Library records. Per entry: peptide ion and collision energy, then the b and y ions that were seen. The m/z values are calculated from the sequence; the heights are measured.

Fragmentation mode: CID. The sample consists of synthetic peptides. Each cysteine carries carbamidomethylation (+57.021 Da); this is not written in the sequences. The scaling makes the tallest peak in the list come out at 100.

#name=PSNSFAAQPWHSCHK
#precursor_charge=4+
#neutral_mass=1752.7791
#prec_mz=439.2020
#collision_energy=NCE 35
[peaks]
147.113 , 1 "y1"
177.750 , 1 "y4³⁺"
185.092 , 1 "b2"
266.121 , 1 "y4²⁺"
284.172 , 1 "y2"
299.135 , 1 "b3"
317.813 , 3 "y7³⁺"
334.650 , 1 "y5²⁺"
360.500 , 2 "y8³⁺"
384.179 , 19 "y9³⁺"
386.167 , 20 "b4"
407.858 , 22 "y10³⁺"
444.202 , 1 "y3"
456.880 , 2 "y11³⁺"
476.216 , 60 "y7²⁺"
485.891 , 1 "y12³⁺"
531.234 , 11 "y4"
533.235 , 15 "b5"
536.565 , 1 "b14³⁺"
540.246 , 18 "y8²⁺"
552.916 , 1 "y14³⁺"
575.764 , 72 "y9²⁺"
604.273 , 16 "b6"
611.283 , 100 "y10²⁺"
612.283 , 18 "b11²⁺"
668.293 , 1 "y5"
675.310 , 2 "b7"
684.817 , 1 "y11²⁺"
728.333 , 1 "y12²⁺"
803.368 , 1 "b8"
804.344 , 1 "b14²⁺"
828.870 , 1 "y14²⁺"
951.425 , 1 "y7"
END

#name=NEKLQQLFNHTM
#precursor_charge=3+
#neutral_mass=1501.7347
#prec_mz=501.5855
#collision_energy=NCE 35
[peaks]
150.058 , 1 "y1"
186.598 , 1 "b3²⁺"
243.140 , 4 "b4²⁺"
244.093 , 11 "b2"
251.106 , 4 "y2"
307.169 , 6 "b5²⁺"
325.142 , 10 "y5²⁺"
371.198 , 41 "b6²⁺"
372.188 , 7 "b3"
381.684 , 11 "y6²⁺"
388.165 , 9 "y3"
427.740 , 51 "b7²⁺"
445.713 , 7 "y7²⁺"
485.272 , 17 "b4"
502.208 , 1 "y4"
509.742 , 1 "y8²⁺"
558.296 , 1 "b9²⁺"
566.284 , 7 "y9²⁺"
613.330 , 13 "b5"
626.825 , 6 "b10²⁺"
630.332 , 69 "y10²⁺"
649.276 , 100 "y5"
677.349 , 17 "b11²⁺"
694.853 , 13 "y11²⁺"
741.389 , 20 "b6"
762.360 , 28 "y6"
854.473 , 8 "b7"
890.419 , 3 "y7"
1001.541 , 1 "b8"
END

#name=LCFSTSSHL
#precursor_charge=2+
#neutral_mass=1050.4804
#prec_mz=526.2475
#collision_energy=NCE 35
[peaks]
222.116 , 1 "y4²⁺"
269.161 , 1 "y2"
272.640 , 1 "y5²⁺"
274.122 , 27 "b2"
316.156 , 1 "y6²⁺"
356.193 , 2 "y3"
389.690 , 1 "y7²⁺"
421.190 , 8 "b3"
443.225 , 7 "y4"
460.700 , 6 "b8²⁺"
469.705 , 21 "y8²⁺"
508.222 , 19 "b4"
544.273 , 8 "y5"
609.270 , 2 "b5"
631.305 , 25 "y6"
696.302 , 1 "b6"
778.373 , 100 "y7"
783.334 , 1 "b7"
920.393 , 1 "b8"
938.404 , 4 "y8"
END

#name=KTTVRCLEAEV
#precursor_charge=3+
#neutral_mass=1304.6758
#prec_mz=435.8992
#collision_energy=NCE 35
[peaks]
166.102 , 1 "b3²⁺"
230.150 , 1 "b2"
247.129 , 1 "y2"
293.687 , 1 "b5²⁺"
318.166 , 1 "y3"
331.198 , 1 "b3"
430.245 , 1 "b7²⁺"
430.266 , 1 "b4"
438.716 , 1 "y7²⁺"
447.209 , 1 "y4"
488.250 , 1 "y8²⁺"
494.766 , 6 "b8²⁺"
530.284 , 15 "b9²⁺"
560.293 , 1 "y5"
586.367 , 2 "b5"
589.298 , 1 "y10²⁺"
594.806 , 100 "b10²⁺"
720.323 , 1 "y6"
859.482 , 1 "b7"
876.424 , 1 "y7"
END